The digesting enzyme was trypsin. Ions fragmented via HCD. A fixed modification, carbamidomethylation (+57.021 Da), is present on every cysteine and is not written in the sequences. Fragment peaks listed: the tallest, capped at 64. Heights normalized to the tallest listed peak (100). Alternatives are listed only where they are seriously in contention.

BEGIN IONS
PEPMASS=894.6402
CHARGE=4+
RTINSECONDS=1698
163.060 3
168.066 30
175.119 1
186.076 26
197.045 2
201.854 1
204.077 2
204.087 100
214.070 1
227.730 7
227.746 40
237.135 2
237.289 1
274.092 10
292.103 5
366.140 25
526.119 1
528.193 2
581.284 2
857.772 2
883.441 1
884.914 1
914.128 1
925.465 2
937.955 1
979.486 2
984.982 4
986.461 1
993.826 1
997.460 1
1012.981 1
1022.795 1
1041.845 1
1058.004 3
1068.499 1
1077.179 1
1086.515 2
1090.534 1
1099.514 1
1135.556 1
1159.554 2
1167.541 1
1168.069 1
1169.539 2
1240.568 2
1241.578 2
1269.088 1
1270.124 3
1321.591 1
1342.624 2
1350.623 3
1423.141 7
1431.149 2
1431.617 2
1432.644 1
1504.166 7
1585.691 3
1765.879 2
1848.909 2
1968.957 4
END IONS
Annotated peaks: y1 at 175.119 | y4 at 581.284 | y8 at 997.460 | y10 at 1169.539 | b11 at 1086.515 | b11-H2O at 1068.499 | ox HexNAc-2H2O at 168.066 | ox HexNAc-H2O at 186.076 | ox HexNAc at 204.087 | ox HexHexNAc at 366.140 | ox Hex2HexNAc at 528.193 | Y0^2+ at 883.441 | Y1^2+ at 984.982 | Y1+Fuc^2+ at 1058.004 | Y2+Fuc^2+ at 1159.554 | Y3^2+ at 1167.541 | Y0 at 1765.879 | Y1 at 1968.957
Shortlist:
* ISPGKNATGMEVGWYR plus an N-glycan near 1810 Da; its composition is open [strong, 90%]
Observed mass: 3574.532 Da